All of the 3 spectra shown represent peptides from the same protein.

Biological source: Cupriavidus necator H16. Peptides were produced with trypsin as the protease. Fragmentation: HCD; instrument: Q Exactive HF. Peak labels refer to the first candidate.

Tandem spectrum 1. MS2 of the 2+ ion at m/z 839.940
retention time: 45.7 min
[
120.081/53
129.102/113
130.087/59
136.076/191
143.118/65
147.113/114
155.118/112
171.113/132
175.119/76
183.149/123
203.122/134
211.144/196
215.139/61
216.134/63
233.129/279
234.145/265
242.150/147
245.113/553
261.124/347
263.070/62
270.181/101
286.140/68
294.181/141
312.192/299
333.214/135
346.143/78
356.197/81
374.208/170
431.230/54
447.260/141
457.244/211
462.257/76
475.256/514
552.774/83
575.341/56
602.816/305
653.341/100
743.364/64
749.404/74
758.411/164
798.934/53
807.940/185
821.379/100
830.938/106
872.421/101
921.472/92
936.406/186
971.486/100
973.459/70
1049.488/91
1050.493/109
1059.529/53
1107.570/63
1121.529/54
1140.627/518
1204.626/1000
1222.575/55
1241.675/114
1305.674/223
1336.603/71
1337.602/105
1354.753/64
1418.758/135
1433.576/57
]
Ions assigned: y_1+ = 147.11 | y_2+ = 234.15 | y_3+ = 333.21 | y_4+ = 462.26 | y_5+ = 575.34 | y_8+ = 921.47 | y_10+ = 1107.57 | y_11+ = 1204.63 | y_11++ = 602.82 | y_12+ = 1305.67 | y_12++ = 653.34 | y_13+ = 1418.76 | b_2+ = 261.12 | b_3+ = 374.21 | b_4+ = 475.26 | b_7+ = 758.41 | y_1-H2O+ = 129.10 | y_1-NH3+ = 130.09 | y_2-H2O+ = 216.13 | y_11-CH4SO+ = 1140.63 | y_12-CH4SO+ = 1241.68 | y_13-CH4SO+ = 1354.75 | y_14-H2O++ = 749.40 | b_3-H2O+ = 356.20 | b_4-H2O+ = 457.24 | a_2+ = 233.13 | a_4+ = 447.26 | prec-CH4SO++ = 807.94 | prec-H2O++ = 830.94 | PL-CO internal = 183.15 | PL internal = 211.14 | LT internal = 215.14 | TPS internal = 286.14 | PLT-H2O internal = 294.18 | PLT internal = 312.19 | Imm-Y = 136.08
Sequences that fit:
- YPLTPSVM[+15.9949]QALEVSK (99%)

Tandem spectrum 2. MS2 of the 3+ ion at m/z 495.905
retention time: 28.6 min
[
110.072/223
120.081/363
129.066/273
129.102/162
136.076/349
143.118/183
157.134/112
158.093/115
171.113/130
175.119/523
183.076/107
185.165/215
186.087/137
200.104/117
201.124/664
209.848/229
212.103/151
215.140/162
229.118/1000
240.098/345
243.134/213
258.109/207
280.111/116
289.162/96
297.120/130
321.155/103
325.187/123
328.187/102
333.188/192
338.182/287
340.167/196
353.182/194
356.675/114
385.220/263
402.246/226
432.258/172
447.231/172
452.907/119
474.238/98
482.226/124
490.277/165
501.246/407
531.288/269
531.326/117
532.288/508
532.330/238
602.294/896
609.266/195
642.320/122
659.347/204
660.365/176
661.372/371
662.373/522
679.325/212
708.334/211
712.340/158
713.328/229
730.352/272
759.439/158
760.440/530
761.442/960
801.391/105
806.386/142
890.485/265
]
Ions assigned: y_1+ = 175.12 | y_2+ = 338.18 | y_3+ = 501.25 | y_4+ = 602.29 | y_5+ = 730.35 | y_6+ = 801.39 | b_2+ = 258.11 | y_1-NH3+ = 158.09 | y_2-NH3+ = 321.16 | y_5-H2O+ = 712.34 | y_5-NH3+ = 713.33 | y_5-H2O++ = 356.68 | b_2-H2O+ = 240.10 | b_3-H2O+ = 353.18 | b_4-H2O+ = 482.23 | Imm-Y = 136.08
Sequences that fit:
- EQIEANAQTYYR (99%)

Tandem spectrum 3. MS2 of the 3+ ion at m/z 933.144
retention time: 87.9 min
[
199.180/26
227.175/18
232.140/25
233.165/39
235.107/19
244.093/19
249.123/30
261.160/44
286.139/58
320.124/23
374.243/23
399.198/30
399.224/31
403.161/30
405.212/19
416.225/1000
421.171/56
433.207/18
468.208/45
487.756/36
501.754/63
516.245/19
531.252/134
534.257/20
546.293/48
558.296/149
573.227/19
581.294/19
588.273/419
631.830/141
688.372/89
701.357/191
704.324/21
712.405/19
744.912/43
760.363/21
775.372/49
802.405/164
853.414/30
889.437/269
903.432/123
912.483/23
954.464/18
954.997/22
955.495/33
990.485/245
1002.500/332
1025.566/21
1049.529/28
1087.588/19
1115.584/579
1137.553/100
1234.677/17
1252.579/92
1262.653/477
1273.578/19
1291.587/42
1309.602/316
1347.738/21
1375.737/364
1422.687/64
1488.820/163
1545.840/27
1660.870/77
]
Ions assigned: y_2+ = 232.14 | y_4+ = 416.23 | y_5+ = 531.25 | y_6+ = 588.27 | y_7+ = 701.36 | y_8+ = 802.41 | y_9+ = 889.44 | y_10+ = 990.49 | y_11+ = 1137.55 | y_12+ = 1252.58 | y_13+ = 1309.60 | y_14+ = 1422.69 | b_4+ = 468.21 | b_5+ = 581.29 | b_7+ = 775.37 | b_8+ = 903.43 | b_9+ = 1002.50 | b_9++ = 501.75 | b_10+ = 1115.58 | b_10++ = 558.30 | b_11+ = 1262.65 | b_11++ = 631.83 | b_12+ = 1375.74 | b_12++ = 688.37 | b_13+ = 1488.82 | b_13++ = 744.91 | b_14+ = 1545.84 | b_15+ = 1660.87 | b_17++ = 955.00 | y_4-NH3+ = 399.20 | y_13-H2O+ = 1291.59 | a_10+ = 1087.59 | a_12+ = 1347.74 | LI-CO internal = 199.18 | LI internal = 227.18 | IF-CO internal = 233.17 | QD internal = 244.09 | FT internal = 249.12 | IF internal = 261.16 | DLG internal = 286.14 | GDF internal = 320.12 | IFL internal = 374.24 | LIGD internal = 399.22 | GDFT internal = 421.17 | IGDF internal = 433.21 | b_17++ iso1 = 955.50
Sequences that fit:
- [-17.0265]-QLQDLGHQVIFLIGDFTSTIGDPSGR (99%)

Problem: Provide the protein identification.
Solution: Tyrosine--tRNA ligase (tyrS, Q0KED1).

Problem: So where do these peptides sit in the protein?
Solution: YPLTPSVMQALEVSK (12-26), QLQDLGHQVIFLIGDFTSTIGDPSGR (78-103), EQIEANAQTYYR (113-124).

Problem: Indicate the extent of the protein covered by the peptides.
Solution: They cover 53 of 413 residues (13%).